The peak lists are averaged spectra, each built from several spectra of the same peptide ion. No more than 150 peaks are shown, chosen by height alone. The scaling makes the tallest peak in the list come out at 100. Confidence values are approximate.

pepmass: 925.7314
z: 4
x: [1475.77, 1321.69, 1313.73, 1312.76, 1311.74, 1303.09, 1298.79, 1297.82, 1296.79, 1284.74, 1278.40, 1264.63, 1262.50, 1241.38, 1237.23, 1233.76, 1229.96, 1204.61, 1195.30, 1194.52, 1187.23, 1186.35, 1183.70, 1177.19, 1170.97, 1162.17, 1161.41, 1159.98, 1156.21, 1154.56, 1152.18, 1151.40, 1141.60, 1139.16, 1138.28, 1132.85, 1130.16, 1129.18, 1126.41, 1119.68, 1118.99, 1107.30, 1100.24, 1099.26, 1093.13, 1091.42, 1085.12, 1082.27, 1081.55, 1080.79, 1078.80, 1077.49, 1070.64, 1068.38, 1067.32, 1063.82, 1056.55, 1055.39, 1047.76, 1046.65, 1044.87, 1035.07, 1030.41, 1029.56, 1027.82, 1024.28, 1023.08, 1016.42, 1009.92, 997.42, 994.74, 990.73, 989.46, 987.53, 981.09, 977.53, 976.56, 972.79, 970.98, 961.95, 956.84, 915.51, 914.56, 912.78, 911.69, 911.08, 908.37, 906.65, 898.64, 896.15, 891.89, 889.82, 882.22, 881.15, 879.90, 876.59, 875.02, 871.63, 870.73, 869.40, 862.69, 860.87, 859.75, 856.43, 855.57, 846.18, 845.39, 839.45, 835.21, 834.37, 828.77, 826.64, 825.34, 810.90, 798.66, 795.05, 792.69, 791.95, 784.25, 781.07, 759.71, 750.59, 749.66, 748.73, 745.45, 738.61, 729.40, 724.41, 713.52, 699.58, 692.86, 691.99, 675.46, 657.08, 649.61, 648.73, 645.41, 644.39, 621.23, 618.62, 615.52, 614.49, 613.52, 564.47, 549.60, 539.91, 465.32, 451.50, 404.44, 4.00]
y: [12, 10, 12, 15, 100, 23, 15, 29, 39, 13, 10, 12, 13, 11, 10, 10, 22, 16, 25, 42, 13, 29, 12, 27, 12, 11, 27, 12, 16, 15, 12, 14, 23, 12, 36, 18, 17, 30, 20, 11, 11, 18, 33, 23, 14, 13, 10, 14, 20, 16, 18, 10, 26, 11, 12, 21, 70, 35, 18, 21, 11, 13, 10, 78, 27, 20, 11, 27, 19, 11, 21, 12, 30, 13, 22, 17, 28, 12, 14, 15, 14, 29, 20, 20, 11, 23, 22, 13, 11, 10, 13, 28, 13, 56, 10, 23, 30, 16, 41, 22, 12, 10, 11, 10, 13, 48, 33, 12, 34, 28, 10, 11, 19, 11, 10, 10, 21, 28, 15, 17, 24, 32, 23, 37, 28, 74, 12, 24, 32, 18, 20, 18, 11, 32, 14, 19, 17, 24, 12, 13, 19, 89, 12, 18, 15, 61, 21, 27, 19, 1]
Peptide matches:
1) [iTRAQ8plex]-VPIPPGNVYAINEALSAEAAADDYETC[Carbamidomethyl]LK[iTRAQ8plex]	0.99
Calculated monoisotopic mass: 3698.8963 Da; Intensity explained: 22%; Protein's organism: Arabidopsis thaliana; Order not fixed by the main ion series: V1-I3, P4-V8, Y9-A10, N12-E13, L15-S16, D22-E25
Assigned peaks:
451.50 → y1
564.47 → y2
614.49 → b3
615.52 → b3 isotope
657.08 → b10^2+
724.41 → y3
825.34 → y4
835.21 → b13^2+
845.39 → y12^2+
870.73 → b14^2+
881.15 → y13^2+
981.09 → y15^2+
1016.42 → y16^2+
1070.64 → b18^2+
1078.80 → b8
1138.28 → y18^2+
1141.60 → b20^2+
1177.19 → b21^2+
1194.52 → y19^2+
1311.74 → y21^2+

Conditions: The sample originates from Arabidopsis thaliana. MS/MS fragmentation: CID. Low-resolution MS/MS; allow 0.5 m/z on fragment masses.